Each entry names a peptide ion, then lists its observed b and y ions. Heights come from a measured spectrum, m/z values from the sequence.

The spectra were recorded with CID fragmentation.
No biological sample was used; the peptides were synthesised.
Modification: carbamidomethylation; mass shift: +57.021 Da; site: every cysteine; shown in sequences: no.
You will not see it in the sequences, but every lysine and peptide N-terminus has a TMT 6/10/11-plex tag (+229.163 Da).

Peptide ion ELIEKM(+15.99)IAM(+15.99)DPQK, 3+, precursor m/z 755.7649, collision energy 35
376.276 6 y1
601.387 100 y3
666.404 12 b7++
701.923 12 b8++
714.424 12 b4
716.414 6 y4
832.954 88 b10++

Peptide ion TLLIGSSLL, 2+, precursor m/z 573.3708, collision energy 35
245.186 29 y2
476.271 71 y5
557.386 43 b3
589.356 43 y6
670.470 100 b4
814.524 43 b6
901.556 86 b7
1014.640 14 b8

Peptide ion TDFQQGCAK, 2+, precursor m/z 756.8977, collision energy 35
331.218 12 b1
332.686 2 y4++
376.276 31 y1
446.245 100 b2
447.313 33 y2
593.313 18 b3
607.344 12 y3
664.365 52 y4
721.372 32 b4
792.424 21 y5
849.430 33 b5
906.452 8 b6
920.482 21 y6
1066.483 15 b7
1067.551 95 y7
1137.520 17 b8
1182.578 22 y8

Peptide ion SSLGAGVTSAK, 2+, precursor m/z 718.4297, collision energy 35
317.202 19 b1
376.276 56 y1
404.234 42 b2
447.313 27 y2
516.816 4 y9++
517.318 48 b3
534.345 44 y3
560.332 2 y10++
574.340 50 b4
635.393 96 y4
645.377 57 b5
702.398 43 b6
734.461 19 y5
791.482 83 y6
801.467 61 b7
862.520 33 y7
902.514 29 b8
919.541 100 y8
989.547 17 b9
1032.625 31 y9
1060.584 20 b10
1119.657 34 y10

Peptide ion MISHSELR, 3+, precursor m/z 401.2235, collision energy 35
175.119 5 y1
288.203 47 y2
321.172 27 y5++
349.696 29 b4++
361.211 8 b1
364.688 5 y6++
393.212 10 b5++
417.246 16 y3
421.230 1 y7++
457.734 27 b6++
474.295 21 b2
504.278 100 y4
514.276 9 b7++
561.327 54 b3
641.337 6 y5
698.386 1 b4
728.369 1 y6

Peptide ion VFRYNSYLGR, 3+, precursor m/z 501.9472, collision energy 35
173.116 2 y3++
175.119 16 y1
232.140 10 y2
316.708 23 b3++
329.239 20 b1
345.224 33 y3
355.185 5 y6++
398.239 3 b4++
436.717 7 y7++
455.261 7 b5++
476.307 34 b2
508.288 18 y4
514.767 2 y8++
580.309 52 b7++
588.301 13 y9++
595.320 34 y5
636.851 62 b8++
665.361 100 b9++
709.363 16 y6
872.426 15 y7
1159.610 3 b7

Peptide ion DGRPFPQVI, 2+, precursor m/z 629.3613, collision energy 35
231.170 2 y2
345.197 72 b1
402.219 4 b2
450.250 3 b6++
456.282 7 y4
457.266 4 y8++
514.280 20 b7++
558.320 9 b3
563.814 20 b8++
603.350 1 y5
700.403 5 y6
802.441 4 b5
913.525 100 y8
1027.552 2 b7

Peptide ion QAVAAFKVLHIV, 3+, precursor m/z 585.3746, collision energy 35
231.170 1 y2
358.229 1 b1
368.229 7 y3
429.266 1 b2
481.313 2 y4
528.334 6 b3
542.858 1 y7++
587.871 7 b7++
599.371 3 b4
637.405 39 b8++
670.409 3 b5
693.947 100 b9++
762.477 18 b10++

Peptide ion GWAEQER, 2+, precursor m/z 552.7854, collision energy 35
175.119 22 y1
287.192 17 b1
304.162 4 y2
432.220 56 y3
473.271 28 b2
561.263 5 y4
632.300 18 y5
673.351 100 b4
801.409 41 b5
818.379 14 y6
930.452 60 b6